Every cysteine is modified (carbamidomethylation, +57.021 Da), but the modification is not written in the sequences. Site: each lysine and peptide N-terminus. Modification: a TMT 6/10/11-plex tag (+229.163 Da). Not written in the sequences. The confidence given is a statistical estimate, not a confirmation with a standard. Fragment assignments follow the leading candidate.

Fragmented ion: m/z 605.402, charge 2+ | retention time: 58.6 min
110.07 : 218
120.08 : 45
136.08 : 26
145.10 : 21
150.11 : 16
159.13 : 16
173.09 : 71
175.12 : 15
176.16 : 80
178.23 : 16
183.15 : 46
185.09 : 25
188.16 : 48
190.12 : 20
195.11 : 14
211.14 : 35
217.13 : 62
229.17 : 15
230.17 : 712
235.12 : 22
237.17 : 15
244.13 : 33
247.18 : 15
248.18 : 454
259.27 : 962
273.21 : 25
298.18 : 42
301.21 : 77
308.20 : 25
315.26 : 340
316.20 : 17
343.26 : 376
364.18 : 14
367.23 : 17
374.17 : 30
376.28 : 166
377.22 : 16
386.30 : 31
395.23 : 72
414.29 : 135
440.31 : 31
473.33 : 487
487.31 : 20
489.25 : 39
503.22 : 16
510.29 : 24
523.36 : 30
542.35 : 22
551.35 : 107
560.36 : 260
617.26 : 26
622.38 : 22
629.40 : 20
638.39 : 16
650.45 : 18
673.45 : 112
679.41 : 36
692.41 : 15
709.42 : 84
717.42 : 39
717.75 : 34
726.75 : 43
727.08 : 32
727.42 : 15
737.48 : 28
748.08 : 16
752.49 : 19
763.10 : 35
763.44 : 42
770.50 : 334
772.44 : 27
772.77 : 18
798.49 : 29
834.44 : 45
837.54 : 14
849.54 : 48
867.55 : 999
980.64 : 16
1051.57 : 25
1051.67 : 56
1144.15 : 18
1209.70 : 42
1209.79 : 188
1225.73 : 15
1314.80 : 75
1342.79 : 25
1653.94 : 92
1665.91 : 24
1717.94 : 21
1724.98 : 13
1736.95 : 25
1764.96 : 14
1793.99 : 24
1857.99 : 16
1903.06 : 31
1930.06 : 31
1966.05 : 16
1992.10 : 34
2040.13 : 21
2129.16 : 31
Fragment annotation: y1 376.28 | y2 473.33 | y3 560.36 | y4 673.45 | y5 770.50 | y6 867.55 | b1 343.26 | b2 440.31 | b4 650.45 | b5 737.48 | y3-H2O 542.35 | y5-H2O 752.49 | y6-H2O 849.54 | a1 315.26 | precursor 1209.79 | internal-PLS 298.18 | internal-PPL 308.20 | internal-PPLS 395.23 | intact tag 230.17
Peptide matches:
#1 LPPLSPK | 99%
Calculated mass: 1208.7898 Da | Bond coverage: 6 of 6 | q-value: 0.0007 | Organism: Bacillus subtilis

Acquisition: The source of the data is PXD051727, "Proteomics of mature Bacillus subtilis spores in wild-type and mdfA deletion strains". Material from Bacillus subtilis PY79 was analysed. Sample conditions: strain: PY79; material: mature spores; extract: high pH reversed-phase peptide fraction; fraction: 7. Digestion of the proteins employed trypsin. The instrument in this experiment was Orbitrap Fusion.